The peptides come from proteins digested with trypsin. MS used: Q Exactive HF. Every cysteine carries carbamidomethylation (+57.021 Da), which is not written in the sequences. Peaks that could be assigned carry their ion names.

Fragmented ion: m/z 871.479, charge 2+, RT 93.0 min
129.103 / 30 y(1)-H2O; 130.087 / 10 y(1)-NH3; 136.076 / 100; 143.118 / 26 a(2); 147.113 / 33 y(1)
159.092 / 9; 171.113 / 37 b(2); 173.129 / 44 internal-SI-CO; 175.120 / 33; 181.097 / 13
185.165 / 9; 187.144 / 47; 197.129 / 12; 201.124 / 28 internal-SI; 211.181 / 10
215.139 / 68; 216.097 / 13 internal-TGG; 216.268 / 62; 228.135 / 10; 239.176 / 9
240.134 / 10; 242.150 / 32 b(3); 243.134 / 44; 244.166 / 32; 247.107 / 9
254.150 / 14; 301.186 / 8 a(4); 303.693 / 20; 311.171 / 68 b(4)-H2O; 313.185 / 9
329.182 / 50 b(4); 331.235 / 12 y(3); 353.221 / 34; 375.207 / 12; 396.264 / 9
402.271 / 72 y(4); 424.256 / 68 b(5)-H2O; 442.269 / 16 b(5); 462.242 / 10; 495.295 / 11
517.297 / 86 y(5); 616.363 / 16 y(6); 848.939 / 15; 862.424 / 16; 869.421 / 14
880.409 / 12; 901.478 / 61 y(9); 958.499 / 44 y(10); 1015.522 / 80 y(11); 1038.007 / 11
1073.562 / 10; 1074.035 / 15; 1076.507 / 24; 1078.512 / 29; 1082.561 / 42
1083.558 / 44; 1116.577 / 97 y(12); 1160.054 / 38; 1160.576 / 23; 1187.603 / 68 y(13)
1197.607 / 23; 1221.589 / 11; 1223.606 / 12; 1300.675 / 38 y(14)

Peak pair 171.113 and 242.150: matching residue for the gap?
Here the gap is 71.037, a match for alanine (A) with its residue mass of 71.037.

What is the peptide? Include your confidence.
#1 GIASILATGGPGMVN[Deamidated]AALK	very strong